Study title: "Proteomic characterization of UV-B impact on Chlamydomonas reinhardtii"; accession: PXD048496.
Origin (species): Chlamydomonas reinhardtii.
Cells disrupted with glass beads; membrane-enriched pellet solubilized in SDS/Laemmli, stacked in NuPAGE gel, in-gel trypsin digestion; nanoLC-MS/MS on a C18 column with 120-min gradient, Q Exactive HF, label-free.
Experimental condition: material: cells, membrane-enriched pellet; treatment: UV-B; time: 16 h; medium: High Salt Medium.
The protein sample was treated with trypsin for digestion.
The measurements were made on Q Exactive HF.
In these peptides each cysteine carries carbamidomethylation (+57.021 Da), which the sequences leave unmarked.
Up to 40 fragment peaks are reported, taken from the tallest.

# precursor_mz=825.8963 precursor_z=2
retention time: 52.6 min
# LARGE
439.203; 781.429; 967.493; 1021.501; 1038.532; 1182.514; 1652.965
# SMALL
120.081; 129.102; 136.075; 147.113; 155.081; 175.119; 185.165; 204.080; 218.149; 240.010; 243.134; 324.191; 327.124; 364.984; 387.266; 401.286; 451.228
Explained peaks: 175.119 is y1 | 243.134 is internal LE | 324.191 is b3 | 401.286 is y3 | 781.429 is y7 | 967.493 is y9 | 1021.501 is y10-NH3 | 1038.532 is y10
Peptide matches:
* (pyro)-QVLECAGEAGHDLLR (probable, 90%)
Modified residues: cyclisation to pyroglutamate on the N-terminus
Precursor error: -3.1 ppm
Matched intensity: 64%
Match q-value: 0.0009
Source protein: Uncharacterized protein (CHLRE_10g432400v5, A0A2K3D9Y3)
Location: 792-806
Taxon: Chlamydomonas reinhardtii
Order not shown by the fragments: Q1-L3, E4-C5, G7-E8, A9-D12